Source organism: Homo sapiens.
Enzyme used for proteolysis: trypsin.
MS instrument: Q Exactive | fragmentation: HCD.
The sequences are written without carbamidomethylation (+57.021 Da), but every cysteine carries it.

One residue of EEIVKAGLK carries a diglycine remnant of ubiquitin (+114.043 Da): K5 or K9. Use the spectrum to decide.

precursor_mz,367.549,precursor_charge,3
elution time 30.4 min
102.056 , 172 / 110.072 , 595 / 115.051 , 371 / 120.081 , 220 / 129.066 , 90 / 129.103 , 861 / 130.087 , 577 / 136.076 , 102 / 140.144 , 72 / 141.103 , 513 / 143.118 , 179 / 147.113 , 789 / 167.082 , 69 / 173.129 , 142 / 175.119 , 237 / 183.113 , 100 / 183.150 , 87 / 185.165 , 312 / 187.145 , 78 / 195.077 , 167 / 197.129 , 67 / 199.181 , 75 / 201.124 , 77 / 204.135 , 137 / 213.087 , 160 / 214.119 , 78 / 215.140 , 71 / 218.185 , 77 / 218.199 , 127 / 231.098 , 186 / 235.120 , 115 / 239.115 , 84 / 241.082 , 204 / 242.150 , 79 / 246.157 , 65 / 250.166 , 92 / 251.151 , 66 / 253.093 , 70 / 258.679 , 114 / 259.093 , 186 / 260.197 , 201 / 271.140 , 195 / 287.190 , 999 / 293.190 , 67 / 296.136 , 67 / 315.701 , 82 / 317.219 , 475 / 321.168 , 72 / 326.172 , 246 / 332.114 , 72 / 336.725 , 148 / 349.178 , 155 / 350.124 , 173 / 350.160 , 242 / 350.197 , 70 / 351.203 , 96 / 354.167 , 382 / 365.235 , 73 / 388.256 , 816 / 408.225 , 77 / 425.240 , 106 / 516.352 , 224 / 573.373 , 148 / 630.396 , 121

Judged by y1 at 147.113, y3 at 317.219 and y4 at 388.256, the fit is to K5 and not to K9. So it is K5: EEIVK[+114.0429]AGLK.

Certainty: confident, 99%
Ions assigned: 102.056 (a1); 129.103 (y1-H2O); 130.087 (y1-NH3); 147.113 (y1); 231.098 (a2); 241.082 (b2-H2O); 242.150 (internal AGL); 259.093 (b2); 260.197 (y2); 315.701 (y5++); 317.219 (y3); 354.167 (b3-H2O); 365.235 (y6++); 388.256 (y4); 630.396 (y5)